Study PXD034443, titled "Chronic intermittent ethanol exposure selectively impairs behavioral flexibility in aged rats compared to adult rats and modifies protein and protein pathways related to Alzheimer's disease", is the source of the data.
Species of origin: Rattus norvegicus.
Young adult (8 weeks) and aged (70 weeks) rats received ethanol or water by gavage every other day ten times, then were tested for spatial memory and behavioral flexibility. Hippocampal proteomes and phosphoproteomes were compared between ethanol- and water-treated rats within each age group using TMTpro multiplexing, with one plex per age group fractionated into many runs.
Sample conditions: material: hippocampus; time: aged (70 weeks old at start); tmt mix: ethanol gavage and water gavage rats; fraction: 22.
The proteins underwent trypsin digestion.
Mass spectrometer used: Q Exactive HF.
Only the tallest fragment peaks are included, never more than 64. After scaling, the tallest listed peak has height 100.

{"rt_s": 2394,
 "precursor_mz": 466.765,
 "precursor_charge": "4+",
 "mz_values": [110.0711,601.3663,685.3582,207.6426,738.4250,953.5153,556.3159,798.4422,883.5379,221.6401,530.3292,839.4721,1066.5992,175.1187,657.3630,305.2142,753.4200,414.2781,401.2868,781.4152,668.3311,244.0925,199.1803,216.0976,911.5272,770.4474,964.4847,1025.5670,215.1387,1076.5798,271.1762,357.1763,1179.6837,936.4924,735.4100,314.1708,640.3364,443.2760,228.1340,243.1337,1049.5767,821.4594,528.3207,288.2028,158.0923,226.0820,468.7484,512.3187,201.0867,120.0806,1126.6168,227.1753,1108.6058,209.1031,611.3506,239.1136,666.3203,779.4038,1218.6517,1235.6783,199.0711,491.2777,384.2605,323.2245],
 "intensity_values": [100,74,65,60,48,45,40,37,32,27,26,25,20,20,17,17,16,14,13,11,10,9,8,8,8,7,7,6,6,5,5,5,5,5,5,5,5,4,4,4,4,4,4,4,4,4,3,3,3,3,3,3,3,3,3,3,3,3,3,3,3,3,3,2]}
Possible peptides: {"(tmtpro)-HNELINTHAELLR": "99%"}
Modified residues: a TMTpro tag on the N-terminus
Theoretical neutral mass: 1863.0287 Da
Matched intensity: 82%
Bonds covered: 12 of 12
Precursor neutral mass: 1863.031 Da
Stretches of unproven order: none
Fragment matches: 175.1187 -> y1 | 288.2028 -> y2 | 401.2868 -> y3 | 530.3292 -> y4 | 601.3663 -> y5 | 738.4250 -> y6 | 839.4721 -> y7 | 953.5153 -> y8 | 1066.5992 -> y9 | 1179.6837 -> y10 | 221.6401 -> b1++ | 556.3159 -> b2 | 685.3582 -> b3 | 798.4422 -> b4 | 911.5272 -> b5 | 1025.5670 -> b6 | 1126.6168 -> b7 | 158.0923 -> y1-NH3 | 271.1762 -> y2-NH3 | 384.2605 -> y3-NH3 | 512.3187 -> y4-H2O | 821.4594 -> y7-H2O | 936.4924 -> y8-NH3 | 468.7484 -> y8-NH3++ | 1049.5767 -> y9-NH3 | 668.3311 -> b3-NH3 | 781.4152 -> b4-NH3 | 1108.6058 -> b7-H2O | 414.2781 -> a1 | 528.3207 -> a2 | 657.3630 -> a3 | 770.4474 -> a4 | 199.1803 -> int LI-CO | 201.0867 -> int AE | 209.1031 -> int HA | 215.1387 -> int EL-CO | 216.0976 -> int NT | 226.0820 -> int NE-H2O | 227.1753 -> int LI | 228.1340 -> int IN | 239.1136 -> int TH | 243.1337 -> int EL | 244.0925 -> int NE | 314.1708 -> int AEL | 357.1763 -> int NEL | 110.0711 -> immonium H | 305.2142 -> whole tag